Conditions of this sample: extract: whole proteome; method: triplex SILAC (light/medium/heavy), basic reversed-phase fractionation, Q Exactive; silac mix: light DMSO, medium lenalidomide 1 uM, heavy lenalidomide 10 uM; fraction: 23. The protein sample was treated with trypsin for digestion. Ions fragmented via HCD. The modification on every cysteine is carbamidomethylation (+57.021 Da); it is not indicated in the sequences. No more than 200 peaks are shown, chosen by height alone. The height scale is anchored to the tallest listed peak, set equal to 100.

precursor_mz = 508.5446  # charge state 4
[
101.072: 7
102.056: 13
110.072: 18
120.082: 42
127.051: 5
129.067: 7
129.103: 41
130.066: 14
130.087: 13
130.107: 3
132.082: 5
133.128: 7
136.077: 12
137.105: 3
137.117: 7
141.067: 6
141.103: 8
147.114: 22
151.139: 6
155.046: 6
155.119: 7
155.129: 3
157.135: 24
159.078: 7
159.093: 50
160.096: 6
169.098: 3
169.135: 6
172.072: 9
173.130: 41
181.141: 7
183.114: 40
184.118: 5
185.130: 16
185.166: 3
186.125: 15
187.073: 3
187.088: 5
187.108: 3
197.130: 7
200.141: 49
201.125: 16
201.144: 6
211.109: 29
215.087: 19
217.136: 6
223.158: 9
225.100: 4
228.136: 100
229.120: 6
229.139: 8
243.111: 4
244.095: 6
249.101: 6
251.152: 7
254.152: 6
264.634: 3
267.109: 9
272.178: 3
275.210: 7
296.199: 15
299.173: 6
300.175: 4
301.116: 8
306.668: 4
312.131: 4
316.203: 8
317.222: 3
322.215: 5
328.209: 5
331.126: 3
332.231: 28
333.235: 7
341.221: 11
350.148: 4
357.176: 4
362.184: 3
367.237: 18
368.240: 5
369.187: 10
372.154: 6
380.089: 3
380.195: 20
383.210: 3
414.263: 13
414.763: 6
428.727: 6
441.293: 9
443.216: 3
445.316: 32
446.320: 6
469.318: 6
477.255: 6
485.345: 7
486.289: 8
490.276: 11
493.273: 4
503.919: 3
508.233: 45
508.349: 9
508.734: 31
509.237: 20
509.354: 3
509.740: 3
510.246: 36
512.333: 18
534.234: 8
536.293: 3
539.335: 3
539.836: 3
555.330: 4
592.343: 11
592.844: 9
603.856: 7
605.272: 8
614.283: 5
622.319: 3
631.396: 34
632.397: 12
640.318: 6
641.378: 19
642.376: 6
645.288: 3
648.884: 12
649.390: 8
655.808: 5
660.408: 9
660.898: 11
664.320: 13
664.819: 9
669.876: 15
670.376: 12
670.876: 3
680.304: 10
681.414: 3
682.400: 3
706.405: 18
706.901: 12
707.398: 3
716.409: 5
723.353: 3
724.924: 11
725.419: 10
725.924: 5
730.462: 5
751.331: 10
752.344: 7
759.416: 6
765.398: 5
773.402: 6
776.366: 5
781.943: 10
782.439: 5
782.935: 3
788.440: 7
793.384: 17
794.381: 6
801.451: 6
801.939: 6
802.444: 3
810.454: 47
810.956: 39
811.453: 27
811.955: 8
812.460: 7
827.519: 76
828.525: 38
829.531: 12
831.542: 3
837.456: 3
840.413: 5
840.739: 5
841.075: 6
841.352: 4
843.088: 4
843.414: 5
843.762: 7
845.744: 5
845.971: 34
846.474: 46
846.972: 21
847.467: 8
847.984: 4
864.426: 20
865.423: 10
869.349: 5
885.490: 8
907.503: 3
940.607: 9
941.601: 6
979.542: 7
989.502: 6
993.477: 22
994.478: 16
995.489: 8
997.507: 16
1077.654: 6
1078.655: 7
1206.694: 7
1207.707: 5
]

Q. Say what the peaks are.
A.
| m/z | ion |
|---|---|
| 101.072 | int. AG-CO |
| 102.056 | imm. E |
| 110.072 | imm. H |
| 129.067 | int. AG |
| 129.103 | y1-H2O |
| 130.087 | y1-NH3 |
| 130.107 | y1-H2O iso1 |
| 147.114 | y1 |
| 157.135 | int. LA-CO |
| 159.093 | imm. W |
| 160.096 | imm. W iso1 |
| 169.135 | int. PV-CO |
| 172.072 | int. GN |
| 185.130 | int. LA |
| 186.125 | int. GK |
| 197.130 | int. PV |
| 200.141 | a2 |
| 201.144 | a2 iso1 |
| 211.109 | b2-NH3 |
| 223.158 | int. HI-CO |
| 228.136 | b2 |
| 229.139 | b2 iso1 |
| 243.111 | int. AGN |
| 244.095 | int. NE |
| 249.101 | int. EH-H2O |
| 251.152 | int. HI |
| 267.109 | int. EH |
| 272.178 | int. WL-CO |
| 275.210 | y2 |
| 299.173 | int. NLA |
| 300.175 | int. WL |
| 301.116 | int. GNE |
| 316.203 | y5^2+ |
| 332.231 | y3 |
| 333.235 | y3 iso1 |
| 341.221 | b3 |
| 357.176 | int. NEI |
| 362.184 | int. IEH-H2O |
| 372.154 | int. AGNE |
| 380.195 | int. IEH |
| 383.210 | int. PVW |
| 414.263 | y7^2+ |
| 414.763 | y7^2+ iso1 |
| 445.316 | y4 |
| 446.320 | y4 iso1 |
| 509.237 | int. EIEH |
| 539.335 | y9^2+ |
| 539.836 | y9^2+ iso1 |
| 603.856 | y10^2+ |
| 631.396 | y5 |
| 632.397 | y5 iso1 |
| 681.414 | int. PVWLGK |
| 716.409 | y12-NH3^2+ |
| 724.924 | y12^2+ |
| 725.419 | y12^2+ iso1 |
| 725.924 | y12^2+ iso2 |
| 730.462 | y6 |
| 781.943 | y13^2+ |
| 782.439 | y13^2+ iso1 |
| 782.935 | y13^2+ iso2 |
| 801.451 | y14-H2O^2+ |
| 801.939 | y14-NH3^2+ |
| 802.444 | y14-NH3^2+ iso1 |
| 810.454 | y14^2+ |
| 810.956 | y14^2+ iso1 |
| 811.453 | y14^2+ iso2 |
| 811.955 | y14^2+ iso3 |
| 827.519 | y7 |
| 828.525 | y7 iso1 |
| 829.531 | y7 iso2 |
| 837.456 | y15-NH3^2+ |
| 845.971 | y15^2+ |
| 846.474 | y15^2+ iso1 |
| 846.972 | y15^2+ iso2 |
| 847.467 | y15^2+ iso3 |
| 940.607 | y8 |
| 1077.654 | y9 |
| 1078.655 | y9 iso1 |

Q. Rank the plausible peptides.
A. {"LNLAGNEIEHIPVWLGKK": "99%"}

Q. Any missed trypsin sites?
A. Number missed: 1, directly after K17.

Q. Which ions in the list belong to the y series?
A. y1, y2, y3, y4, y5, y6, y7, y8, y9, y10, y12, y13, y14 and y15.